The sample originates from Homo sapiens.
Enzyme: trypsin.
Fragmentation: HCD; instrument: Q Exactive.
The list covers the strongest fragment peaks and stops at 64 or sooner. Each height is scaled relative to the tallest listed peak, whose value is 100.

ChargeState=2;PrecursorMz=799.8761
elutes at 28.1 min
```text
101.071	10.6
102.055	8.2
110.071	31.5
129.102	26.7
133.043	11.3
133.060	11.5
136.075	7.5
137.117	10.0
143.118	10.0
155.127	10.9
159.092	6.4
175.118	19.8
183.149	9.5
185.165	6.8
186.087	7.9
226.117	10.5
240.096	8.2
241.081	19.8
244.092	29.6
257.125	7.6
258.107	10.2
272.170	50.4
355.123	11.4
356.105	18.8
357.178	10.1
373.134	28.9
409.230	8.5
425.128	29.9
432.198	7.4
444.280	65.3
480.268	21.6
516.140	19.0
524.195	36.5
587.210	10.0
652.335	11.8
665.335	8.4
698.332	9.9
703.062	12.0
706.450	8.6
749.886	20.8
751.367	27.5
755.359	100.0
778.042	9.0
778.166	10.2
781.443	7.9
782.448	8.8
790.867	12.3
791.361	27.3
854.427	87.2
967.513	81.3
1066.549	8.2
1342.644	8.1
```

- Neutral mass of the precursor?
  A neutral mass of 1597.738 Da follows from (m/z − 1.00728) × 2.

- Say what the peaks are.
  175.118 y1 +R, 272.170 y2 +P, 409.230 y3 +H, 480.268 y4 +A, 698.332 y6 +SM, 755.359 y7 +G, 854.427 y8 +V, 967.513 y9 +I, 258.107 b2 +QE, 373.134 b3 +D, 240.096 b2-H2O, 241.081 b2-NH3, 355.123 b3-H2O, 356.105 b3-NH3, 516.140 b4-NH3, 101.071 a1, 790.867 precursor-H2O++, 791.361 precursor-NH3++, 102.055 immonium E, 110.071 immonium H, 133.043 immonium C(cam)

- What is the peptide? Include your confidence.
  1. QEDC(+57.02)VIVGSMAHPR 99%

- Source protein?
  WD repeat-containing protein 76 (WDR76, Q9H967), residues 559 to 572.